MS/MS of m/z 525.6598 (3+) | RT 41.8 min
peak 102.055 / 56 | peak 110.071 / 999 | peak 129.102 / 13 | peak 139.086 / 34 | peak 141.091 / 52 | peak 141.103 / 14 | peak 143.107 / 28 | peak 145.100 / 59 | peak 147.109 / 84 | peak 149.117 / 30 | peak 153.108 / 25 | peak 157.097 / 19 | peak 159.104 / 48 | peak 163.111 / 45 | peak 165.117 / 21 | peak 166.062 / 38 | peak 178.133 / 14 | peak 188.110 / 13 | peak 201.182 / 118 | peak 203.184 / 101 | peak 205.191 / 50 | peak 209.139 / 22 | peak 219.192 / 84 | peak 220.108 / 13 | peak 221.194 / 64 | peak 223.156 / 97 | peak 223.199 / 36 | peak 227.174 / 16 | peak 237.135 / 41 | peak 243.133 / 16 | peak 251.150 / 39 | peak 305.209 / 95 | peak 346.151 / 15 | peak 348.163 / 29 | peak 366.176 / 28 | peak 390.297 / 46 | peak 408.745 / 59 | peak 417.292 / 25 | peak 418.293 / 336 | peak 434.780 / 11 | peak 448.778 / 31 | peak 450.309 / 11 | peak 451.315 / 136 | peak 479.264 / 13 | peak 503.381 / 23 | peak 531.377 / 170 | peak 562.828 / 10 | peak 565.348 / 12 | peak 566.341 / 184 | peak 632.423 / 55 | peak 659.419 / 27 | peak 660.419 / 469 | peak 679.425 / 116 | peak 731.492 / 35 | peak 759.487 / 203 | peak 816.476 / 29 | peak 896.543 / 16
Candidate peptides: {"[iTRAQ8plex]-ILEVHIDK[iTRAQ8plex]": "confident, 99%"}
Mods: an iTRAQ 8-plex tag on the N-terminus and an iTRAQ 8-plex tag on K8; Molecular formula: C58[13C]14H123N17[15N]2O19; Calculated monoisotopic mass: 1573.9653 Da; Intensity explained: 75%; Backbone bonds with an ion: 7 of 7; Measured neutral mass: 1573.958 Da; Order not fixed by the main ion series: none
Fragment ions:
102.055  imm. E
110.071  imm. H
209.139  internal-VH-CO
223.156  internal-HI-CO
237.135  internal-VH
243.133  internal-LE
251.150  internal-HI
305.209  cleaved tag
348.163  internal-EVH-H2O
366.176  internal-EVH
390.297  a1
408.745  y4²⁺
418.293  b1
448.778  b5²⁺
451.315  y1
503.381  a2
531.377  b2
562.828  b7²⁺
566.341  y2
632.423  a3
660.419  b3
679.425  y3
731.492  a4
759.487  b4
816.476  y4
896.543  b5

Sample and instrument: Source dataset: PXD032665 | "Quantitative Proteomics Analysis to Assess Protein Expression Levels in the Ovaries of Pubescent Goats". Organism of origin: Capra hircus. Recorded for this sample: strain: Anhui white goat; material: ovary; itraq mix: prepubertal and pubertal ovaries. Enzyme used for proteolysis: trypsin. Data were collected on Q Exactive HF.